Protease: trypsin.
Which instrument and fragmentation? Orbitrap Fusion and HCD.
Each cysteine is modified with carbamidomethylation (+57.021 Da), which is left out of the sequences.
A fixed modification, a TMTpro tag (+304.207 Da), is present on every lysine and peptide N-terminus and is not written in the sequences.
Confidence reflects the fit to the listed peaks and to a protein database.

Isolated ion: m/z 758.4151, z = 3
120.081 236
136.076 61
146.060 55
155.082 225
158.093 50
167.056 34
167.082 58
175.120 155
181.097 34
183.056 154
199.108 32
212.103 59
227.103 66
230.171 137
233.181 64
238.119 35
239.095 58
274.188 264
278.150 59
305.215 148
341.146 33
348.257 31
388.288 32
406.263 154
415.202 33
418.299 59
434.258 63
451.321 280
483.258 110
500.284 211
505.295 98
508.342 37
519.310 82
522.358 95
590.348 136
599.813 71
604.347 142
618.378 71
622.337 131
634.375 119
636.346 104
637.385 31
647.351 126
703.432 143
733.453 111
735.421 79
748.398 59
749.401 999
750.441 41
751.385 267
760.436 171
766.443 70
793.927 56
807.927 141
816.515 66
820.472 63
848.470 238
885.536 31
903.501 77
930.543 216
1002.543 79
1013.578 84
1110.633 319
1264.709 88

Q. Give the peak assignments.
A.
- immonium F, 120.081
- internal PG, 155.082
- y(1)-NH3, 158.093
- y(1), 175.120
- internal PE-CO, 199.108
- internal PE, 227.103
- y(2), 274.188
- cleaved tag, 305.215
- b(1), 406.263
- internal PM[Oxidation]GI, 415.202
- y(4)-NH3, 483.258
- y(4), 500.284
- y(11)-CH4SO^2+, 604.347
- b(3), 634.375
- y(11)^2+, 636.346
- y(5), 647.351
- b(4), 749.401
- y(6), 760.436
- a(5), 820.472
- b(5), 848.470
- y(8), 930.543
- b(7), 1002.543
- y(9)-CH4SO, 1013.578
- y(10)-CH4SO, 1110.633
- y(12)-CH4SO, 1264.709

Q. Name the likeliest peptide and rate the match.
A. TLDDVPGPPM[Oxidation]GILFPEVR
Match confidence: 0.99
Lower-ranked matches: none close

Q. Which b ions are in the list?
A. b1, b3, b4, b5 and b7.

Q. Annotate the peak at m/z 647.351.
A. Identity of m/z 647.351: y(5) - the last 5 residues (FPEVR), charge 1+.

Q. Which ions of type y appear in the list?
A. y1, y2, y4, y5, y6, y8 and y11.

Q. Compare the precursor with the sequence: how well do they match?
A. That is an error of +6.0 ppm, since the calculated m/z is 758.4105.